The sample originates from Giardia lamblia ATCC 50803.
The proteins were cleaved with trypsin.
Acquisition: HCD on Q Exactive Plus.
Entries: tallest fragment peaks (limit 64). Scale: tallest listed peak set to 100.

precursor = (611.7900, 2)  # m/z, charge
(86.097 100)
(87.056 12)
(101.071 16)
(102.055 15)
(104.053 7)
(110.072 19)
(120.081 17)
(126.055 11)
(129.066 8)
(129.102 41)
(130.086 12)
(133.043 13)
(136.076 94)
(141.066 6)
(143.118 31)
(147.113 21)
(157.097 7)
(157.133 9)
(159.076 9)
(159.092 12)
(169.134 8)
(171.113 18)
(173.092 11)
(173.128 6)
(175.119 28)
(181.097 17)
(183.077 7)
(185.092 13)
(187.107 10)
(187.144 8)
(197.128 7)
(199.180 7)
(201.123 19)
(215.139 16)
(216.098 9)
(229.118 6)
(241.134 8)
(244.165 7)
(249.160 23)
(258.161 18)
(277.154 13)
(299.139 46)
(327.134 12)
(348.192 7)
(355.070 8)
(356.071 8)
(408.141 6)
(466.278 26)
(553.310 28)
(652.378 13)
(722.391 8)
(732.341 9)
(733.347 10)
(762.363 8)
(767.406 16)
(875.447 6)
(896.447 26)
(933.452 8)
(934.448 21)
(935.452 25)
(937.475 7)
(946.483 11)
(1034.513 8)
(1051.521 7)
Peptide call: YYEDVSPPPR
How sure: very high
Bond coverage: 6 of 9; Source protein: Ankyrin repeat protein 1 (GL50803_0010911, A8B805); Protein's organism: Giardia intestinalis; Precursor neutral mass: 1221.565 Da; Stretches of unproven order: none
Annotation: Imm-Y = 136.076, a2 = 299.139, y5 = 553.310, y1 = 175.119, y8 = 896.447, y4 = 466.278, y7 = 767.406, Imm-E = 102.055, y6 = 652.378, b2 = 327.134, YED internal = 408.141